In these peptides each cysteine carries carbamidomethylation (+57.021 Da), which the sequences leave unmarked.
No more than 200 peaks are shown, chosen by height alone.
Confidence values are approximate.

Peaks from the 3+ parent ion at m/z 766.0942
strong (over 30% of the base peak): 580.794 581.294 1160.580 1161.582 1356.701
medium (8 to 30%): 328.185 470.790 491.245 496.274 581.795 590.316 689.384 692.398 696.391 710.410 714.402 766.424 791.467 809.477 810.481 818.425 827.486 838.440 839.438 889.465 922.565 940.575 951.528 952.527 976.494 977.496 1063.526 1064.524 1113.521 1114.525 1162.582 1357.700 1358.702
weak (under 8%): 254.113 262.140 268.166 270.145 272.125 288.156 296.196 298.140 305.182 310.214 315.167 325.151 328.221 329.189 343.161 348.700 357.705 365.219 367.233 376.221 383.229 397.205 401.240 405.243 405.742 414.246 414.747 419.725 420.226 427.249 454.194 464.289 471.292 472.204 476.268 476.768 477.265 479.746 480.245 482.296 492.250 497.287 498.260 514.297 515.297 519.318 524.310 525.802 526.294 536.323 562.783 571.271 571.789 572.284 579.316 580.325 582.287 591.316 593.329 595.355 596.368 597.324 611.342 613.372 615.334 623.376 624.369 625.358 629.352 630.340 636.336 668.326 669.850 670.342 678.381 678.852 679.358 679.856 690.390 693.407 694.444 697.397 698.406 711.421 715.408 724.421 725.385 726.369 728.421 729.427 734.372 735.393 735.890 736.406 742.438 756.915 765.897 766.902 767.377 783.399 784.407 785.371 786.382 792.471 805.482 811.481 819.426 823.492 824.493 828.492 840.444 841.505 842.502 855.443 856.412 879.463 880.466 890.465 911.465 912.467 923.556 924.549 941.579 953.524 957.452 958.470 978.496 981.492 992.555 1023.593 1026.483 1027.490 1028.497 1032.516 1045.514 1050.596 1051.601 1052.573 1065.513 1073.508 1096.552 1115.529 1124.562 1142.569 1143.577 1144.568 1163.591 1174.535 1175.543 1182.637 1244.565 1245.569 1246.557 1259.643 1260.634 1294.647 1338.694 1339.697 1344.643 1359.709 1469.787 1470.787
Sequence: VVEVSVTLLPVPSSAEVVDATGK, probability 99%
Modifications: none
Molecular formula: C102H174N24O35
Calculated monoisotopic mass: 2295.2573 Da
Precursor error: +1.5 ppm
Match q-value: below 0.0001
Annotated peaks: 254.11 (int(PSS-H2O)), 272.13 (int(PSS)), 288.16 (y3-NH3), 305.18 (y3), 310.21 (int(LPV)), 328.19 (b3), 328.22 (int(TLL)), 329.19 (b3 13C), 343.16 (int(PSSA)), 376.22 (y4), 401.24 (int(SVTL)), 427.25 (b4), 472.20 (int(PSSAE)), 479.75 (y10-H2O 2+), 480.25 (y10-H2O 2+ 13C), 491.25 (y5), 492.25 (y5 13C), 496.27 (b5-H2O), 571.27 (int(PSSAEV)), 571.79 (y12-H2O 2+), 580.79 (y12 2+), 581.29 (y12 2+ 13C), 581.80 (y12 2+ 13C2), 590.32 (y6), 591.32 (y6 13C), 669.85 (y14-H2O 2+), 670.34 (y14-NH3 2+), 678.85 (y14 2+), 679.36 (y14 2+ 13C), 679.86 (y14 2+ 13C2), 689.38 (y7), 690.39 (y7 13C), 696.39 (b7-H2O), 697.40 (b7-H2O 13C), 698.41 (b7-H2O 13C2), 714.40 (b7), 715.41 (b7 13C), 735.39 (y15 2+), 735.89 (y15 2+ 13C), 809.48 (b8-H2O), 810.48 (b8-H2O 13C), 811.48 (b8-H2O 13C2), 818.43 (y8), 819.43 (y8 13C), 827.49 (b8), 828.49 (b8 13C), 889.47 (y9), 890.47 (y9 13C), 922.57 (b9-H2O), 940.58 (b9), 941.58 (b9 13C), 976.49 (y10), 977.50 (y10 13C), 978.50 (y10 13C2), 1045.51 (y11-H2O), 1063.53 (y11), 1064.52 (y11 13C), 1142.57 (y12-H2O), 1143.58 (y12-H2O 13C), 1160.58 (y12), 1161.58 (y12 13C), 1162.58 (y12 13C2), 1163.59 (y12 13C3), 1259.64 (y13), 1338.69 (y14-H2O), 1339.70 (y14-H2O 13C), 1356.70 (y14), 1357.70 (y14 13C), 1358.70 (y14 13C2), 1359.71 (y14 13C3), 1469.79 (y15), 1470.79 (y15 13C)

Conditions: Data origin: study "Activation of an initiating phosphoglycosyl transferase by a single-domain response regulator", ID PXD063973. The sample under study is from Myxococcus xanthus DK 1622. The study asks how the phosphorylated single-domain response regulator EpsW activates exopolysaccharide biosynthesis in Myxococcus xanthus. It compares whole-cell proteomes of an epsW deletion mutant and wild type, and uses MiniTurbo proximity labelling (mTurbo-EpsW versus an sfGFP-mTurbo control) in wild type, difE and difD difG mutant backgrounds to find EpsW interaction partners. Experimental condition: strain: DK1622 background; material: cells. Protease used: trypsin. Acquired on Orbitrap Exploris 480 with HCD.